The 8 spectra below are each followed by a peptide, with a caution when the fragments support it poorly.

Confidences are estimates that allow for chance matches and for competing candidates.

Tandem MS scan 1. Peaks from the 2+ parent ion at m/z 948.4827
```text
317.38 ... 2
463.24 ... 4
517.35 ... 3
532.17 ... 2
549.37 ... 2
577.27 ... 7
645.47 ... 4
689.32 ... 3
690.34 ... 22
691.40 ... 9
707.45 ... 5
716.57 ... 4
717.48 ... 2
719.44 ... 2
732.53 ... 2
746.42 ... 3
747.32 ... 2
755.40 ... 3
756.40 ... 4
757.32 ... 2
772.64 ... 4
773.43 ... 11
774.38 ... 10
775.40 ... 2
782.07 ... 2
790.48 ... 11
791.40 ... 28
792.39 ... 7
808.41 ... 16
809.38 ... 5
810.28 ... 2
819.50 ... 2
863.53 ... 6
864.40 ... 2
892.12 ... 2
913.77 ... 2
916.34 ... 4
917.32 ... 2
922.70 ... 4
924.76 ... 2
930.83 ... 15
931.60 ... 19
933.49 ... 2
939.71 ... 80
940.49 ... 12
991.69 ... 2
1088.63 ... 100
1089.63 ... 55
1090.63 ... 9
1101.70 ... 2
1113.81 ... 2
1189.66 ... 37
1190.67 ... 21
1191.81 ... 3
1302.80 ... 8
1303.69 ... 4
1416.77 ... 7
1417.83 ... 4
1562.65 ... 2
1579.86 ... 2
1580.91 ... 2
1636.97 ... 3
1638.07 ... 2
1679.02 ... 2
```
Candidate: unassigned

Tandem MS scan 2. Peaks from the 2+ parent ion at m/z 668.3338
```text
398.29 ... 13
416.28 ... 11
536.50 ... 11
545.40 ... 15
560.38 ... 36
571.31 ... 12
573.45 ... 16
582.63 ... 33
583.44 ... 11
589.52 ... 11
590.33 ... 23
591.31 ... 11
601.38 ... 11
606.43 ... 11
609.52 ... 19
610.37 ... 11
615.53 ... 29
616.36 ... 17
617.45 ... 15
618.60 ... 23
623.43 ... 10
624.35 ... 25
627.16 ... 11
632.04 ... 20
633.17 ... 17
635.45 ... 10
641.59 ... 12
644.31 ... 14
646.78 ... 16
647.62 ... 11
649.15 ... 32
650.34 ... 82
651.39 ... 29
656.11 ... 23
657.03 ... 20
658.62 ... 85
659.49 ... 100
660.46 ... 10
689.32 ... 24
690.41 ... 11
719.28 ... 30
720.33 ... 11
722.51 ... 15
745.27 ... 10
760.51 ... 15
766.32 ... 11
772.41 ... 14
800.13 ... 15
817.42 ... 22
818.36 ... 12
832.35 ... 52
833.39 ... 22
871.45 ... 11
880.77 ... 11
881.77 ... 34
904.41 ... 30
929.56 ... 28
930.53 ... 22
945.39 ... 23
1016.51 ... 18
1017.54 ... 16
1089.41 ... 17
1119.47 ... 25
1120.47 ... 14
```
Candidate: no reliable match

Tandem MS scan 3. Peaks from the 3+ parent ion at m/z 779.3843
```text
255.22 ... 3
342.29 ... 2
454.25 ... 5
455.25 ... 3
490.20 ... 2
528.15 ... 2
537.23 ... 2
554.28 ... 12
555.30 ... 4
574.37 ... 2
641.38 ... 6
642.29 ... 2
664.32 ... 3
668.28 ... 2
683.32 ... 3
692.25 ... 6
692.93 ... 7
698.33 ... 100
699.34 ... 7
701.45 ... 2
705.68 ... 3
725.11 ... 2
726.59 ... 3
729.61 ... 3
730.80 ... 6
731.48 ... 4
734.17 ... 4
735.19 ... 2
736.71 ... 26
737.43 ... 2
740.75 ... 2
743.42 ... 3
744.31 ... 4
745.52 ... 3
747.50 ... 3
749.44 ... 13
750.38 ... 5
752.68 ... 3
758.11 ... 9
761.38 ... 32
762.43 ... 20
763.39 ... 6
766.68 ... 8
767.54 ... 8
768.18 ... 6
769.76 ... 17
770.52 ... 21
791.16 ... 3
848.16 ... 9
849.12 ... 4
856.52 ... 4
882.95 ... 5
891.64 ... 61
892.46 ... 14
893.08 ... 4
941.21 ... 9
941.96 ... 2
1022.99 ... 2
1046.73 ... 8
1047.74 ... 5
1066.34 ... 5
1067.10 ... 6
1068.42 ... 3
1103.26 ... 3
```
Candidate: no confident match

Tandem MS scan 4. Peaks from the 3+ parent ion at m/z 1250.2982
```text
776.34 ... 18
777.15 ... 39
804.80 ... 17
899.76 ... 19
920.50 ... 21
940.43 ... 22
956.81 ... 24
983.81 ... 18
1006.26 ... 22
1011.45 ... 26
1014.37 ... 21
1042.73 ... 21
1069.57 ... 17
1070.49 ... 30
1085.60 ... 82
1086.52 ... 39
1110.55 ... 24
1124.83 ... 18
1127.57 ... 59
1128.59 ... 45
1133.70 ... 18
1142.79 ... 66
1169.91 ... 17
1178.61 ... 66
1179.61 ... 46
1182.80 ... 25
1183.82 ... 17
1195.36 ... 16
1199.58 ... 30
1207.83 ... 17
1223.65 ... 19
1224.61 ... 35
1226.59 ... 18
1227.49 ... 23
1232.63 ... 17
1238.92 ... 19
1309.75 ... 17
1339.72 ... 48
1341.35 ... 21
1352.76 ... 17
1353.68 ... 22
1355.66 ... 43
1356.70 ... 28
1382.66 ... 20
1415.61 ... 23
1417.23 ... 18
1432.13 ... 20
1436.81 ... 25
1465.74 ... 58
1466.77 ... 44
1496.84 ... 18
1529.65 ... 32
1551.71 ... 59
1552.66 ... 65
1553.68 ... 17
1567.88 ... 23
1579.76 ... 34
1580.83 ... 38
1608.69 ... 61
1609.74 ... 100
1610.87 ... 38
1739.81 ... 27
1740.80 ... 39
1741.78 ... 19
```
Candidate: none found

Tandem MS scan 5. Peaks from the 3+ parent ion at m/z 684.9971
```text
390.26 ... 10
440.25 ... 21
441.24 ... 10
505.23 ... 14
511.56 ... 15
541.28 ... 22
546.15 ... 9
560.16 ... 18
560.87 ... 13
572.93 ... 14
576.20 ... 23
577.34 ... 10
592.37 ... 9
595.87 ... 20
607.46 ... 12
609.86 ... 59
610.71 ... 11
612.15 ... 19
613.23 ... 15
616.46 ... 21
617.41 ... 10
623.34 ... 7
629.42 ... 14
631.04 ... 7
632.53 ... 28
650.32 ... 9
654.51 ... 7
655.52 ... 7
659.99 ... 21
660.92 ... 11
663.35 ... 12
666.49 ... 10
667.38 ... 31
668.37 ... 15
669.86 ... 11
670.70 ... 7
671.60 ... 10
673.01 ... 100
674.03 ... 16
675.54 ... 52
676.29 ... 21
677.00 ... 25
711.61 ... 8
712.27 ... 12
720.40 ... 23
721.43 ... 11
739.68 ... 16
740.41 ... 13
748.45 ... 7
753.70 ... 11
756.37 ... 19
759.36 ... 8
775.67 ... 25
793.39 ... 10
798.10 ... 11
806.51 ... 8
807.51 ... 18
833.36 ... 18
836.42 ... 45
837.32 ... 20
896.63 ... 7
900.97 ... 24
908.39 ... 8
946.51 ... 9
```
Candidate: unassigned

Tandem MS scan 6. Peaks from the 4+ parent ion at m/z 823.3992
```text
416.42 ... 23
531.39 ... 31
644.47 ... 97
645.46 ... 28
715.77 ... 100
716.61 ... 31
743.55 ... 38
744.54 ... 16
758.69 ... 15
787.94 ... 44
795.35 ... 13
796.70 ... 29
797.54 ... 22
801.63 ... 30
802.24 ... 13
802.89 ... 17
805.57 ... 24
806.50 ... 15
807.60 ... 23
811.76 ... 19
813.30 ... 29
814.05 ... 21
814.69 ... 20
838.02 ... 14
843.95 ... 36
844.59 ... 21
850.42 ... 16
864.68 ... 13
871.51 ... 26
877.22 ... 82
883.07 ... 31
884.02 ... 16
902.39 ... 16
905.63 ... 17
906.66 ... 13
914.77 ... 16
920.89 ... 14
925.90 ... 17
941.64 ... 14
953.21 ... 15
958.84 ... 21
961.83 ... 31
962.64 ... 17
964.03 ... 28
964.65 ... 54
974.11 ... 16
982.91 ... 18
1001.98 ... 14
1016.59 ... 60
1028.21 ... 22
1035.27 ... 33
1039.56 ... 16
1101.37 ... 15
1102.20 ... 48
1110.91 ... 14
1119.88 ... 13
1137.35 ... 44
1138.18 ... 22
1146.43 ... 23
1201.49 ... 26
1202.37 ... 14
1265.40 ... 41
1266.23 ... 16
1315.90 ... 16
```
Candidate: unknown

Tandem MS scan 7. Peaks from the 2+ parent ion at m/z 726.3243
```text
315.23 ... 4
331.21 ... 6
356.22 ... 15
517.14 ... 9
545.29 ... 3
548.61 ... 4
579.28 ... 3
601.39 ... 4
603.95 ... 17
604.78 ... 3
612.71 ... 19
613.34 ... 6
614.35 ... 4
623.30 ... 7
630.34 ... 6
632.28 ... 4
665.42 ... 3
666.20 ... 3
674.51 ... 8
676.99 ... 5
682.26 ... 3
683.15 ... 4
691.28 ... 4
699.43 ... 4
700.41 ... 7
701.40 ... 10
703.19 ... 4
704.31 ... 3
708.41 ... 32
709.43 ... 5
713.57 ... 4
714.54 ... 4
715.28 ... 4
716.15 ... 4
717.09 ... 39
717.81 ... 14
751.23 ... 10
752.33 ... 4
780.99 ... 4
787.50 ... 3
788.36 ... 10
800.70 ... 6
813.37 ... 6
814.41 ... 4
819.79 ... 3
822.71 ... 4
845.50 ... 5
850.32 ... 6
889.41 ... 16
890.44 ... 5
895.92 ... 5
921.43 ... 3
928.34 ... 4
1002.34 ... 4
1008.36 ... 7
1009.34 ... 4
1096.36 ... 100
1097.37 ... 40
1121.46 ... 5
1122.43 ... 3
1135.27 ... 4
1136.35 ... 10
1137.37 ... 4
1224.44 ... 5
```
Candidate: unidentified

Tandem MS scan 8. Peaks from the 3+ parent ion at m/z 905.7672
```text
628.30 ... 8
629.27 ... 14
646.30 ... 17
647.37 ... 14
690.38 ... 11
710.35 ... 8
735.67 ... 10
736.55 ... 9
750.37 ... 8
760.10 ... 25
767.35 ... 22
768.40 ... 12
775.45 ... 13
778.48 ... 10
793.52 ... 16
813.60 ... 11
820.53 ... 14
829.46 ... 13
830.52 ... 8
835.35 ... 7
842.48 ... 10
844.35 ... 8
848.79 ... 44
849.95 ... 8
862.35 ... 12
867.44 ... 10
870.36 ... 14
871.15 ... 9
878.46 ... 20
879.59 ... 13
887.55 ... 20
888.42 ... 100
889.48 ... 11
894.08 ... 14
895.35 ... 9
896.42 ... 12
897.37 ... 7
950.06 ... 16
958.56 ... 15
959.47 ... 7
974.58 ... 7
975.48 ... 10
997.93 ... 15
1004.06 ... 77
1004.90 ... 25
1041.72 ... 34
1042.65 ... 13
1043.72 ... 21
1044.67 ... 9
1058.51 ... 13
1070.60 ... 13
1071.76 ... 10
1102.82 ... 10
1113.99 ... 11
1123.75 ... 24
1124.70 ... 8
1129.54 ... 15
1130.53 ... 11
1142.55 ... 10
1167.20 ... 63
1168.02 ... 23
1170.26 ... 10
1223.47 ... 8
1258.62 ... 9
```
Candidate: NGPISC[+57.0215]GIDATEKLEAYQGGIYTEK as its M+1 isotope
Probability correct: 90%
Also possible: -
Calculated mass: 2713.2905 Da | Order not shown by the fragments: N1-G2, G7-I8, D9-L14, G20-K25
Fragment ions:
629.27 → b6
710.35 → y6
767.35 → y7
768.40 → y7 isotope
793.52 → b15²⁺
848.79 → y23³⁺
878.46 → y8-NH3
879.59 → y8-NH3 isotope
895.35 → y8
896.42 → b9-H2O
958.56 → y17²⁺
974.58 → b18²⁺
1043.72 → y19²⁺
1058.51 → y9
1123.75 → y20²⁺
1129.54 → y10
1130.53 → y10 isotope
1167.20 → y21²⁺
1223.47 → y22²⁺
1258.62 → y11

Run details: The sample analysed here came from Magallana gigas. The proteins underwent trypsin digestion. MS2 resolution: low (0.5 m/z tolerance).